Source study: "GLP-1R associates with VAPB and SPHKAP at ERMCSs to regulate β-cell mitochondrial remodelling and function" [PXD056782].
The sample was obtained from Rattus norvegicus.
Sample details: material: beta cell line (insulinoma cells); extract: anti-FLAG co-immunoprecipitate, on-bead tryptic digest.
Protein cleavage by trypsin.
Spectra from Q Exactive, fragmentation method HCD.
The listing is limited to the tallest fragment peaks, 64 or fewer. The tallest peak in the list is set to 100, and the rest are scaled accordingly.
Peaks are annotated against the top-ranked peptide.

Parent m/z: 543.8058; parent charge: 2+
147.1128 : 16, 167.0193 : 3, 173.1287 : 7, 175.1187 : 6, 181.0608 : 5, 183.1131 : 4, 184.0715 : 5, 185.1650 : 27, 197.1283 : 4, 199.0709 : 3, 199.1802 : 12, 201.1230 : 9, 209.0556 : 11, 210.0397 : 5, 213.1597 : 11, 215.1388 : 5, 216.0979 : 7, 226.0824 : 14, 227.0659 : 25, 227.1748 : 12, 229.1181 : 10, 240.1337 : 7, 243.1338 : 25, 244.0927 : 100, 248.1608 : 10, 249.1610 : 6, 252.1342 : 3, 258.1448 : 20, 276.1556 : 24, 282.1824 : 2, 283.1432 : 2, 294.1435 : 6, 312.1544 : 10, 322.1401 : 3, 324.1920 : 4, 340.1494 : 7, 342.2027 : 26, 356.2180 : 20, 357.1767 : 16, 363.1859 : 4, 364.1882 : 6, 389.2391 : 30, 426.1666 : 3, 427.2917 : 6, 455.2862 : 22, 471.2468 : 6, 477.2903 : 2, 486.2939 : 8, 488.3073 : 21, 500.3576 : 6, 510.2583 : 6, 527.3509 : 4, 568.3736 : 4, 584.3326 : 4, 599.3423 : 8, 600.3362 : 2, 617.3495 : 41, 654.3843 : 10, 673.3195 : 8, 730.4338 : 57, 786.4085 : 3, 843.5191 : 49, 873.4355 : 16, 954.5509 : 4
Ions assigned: 147.1128 y1, 199.1802 int(LI-CO), 201.1230 int(EV-CO), 215.1388 int(IE-CO), 216.0979 a2, 226.0824 b2-H2O, 227.0659 b2-NH3, 227.1748 int(LI), 229.1181 int(EV), 243.1338 int(IE), 244.0927 b2, 258.1448 y2-H2O, 276.1556 y2, 324.1920 int(IEV-H2O), 340.1494 b3-NH3, 342.2027 int(IEV), 356.2180 int(LIE), 357.1767 b3, 389.2391 y3, 455.2862 int(LIEV), 471.2468 int(EVIE), 477.2903 y8-H2O++, 486.2939 y8++, 488.3073 y4, 599.3423 y5-H2O, 617.3495 y5, 730.4338 y6, 843.5191 y7, 954.5509 y8-NH3
Interpretation: DQLIEVIEK
Conf.: near certain
Modified residues: none
Elemental formula: C48H83N11O17
Bonds covered: 8 of 8
Precursor neutral mass: 1085.597 Da
Likely interfering peptide: LVSLYFDTK (2+), giving 213.1597 b2, 248.1608 y2, 363.1859 y3, 510.2583 y4, 673.3195 y5, 786.4085 y6, 873.4355 y7